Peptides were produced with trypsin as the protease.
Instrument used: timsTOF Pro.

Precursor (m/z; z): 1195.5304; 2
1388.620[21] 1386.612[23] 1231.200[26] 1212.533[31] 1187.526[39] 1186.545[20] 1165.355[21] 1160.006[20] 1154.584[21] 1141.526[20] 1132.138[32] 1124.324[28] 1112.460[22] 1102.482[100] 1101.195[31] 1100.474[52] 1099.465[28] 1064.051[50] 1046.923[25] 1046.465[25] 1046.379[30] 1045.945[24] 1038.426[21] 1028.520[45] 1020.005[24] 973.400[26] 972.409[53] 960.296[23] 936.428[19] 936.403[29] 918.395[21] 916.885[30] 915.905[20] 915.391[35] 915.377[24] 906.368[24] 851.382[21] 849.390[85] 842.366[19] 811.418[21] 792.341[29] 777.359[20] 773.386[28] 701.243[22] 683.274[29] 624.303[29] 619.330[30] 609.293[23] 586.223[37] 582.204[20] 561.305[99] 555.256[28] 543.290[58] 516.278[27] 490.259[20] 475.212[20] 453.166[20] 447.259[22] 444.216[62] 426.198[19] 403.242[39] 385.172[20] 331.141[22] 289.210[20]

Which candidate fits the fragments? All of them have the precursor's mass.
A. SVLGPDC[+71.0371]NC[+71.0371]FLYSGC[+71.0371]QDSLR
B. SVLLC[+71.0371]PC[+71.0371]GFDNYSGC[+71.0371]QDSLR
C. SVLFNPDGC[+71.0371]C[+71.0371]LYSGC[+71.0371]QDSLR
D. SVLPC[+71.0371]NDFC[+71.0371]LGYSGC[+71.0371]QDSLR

C (SVLFNPDGC[+71.0371]C[+71.0371]LYSGC[+71.0371]QDSLR).

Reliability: 0.99
Assignments: 490.26 = y4 | 849.39 = y7 | 936.43 = y8 | 1099.47 = y9 | 1386.61 = y11 | 915.39 = y15^2 | 972.41 = y16^2 | 1045.95 = y17^2 | 1102.48 = y18^2 | 447.26 = b4 | 561.31 = b5 | 773.39 = b7 | 918.40 = y8-18 | 906.37 = y15-18^2 | 543.29 = b5-18 | 1186.55 = prec-18^2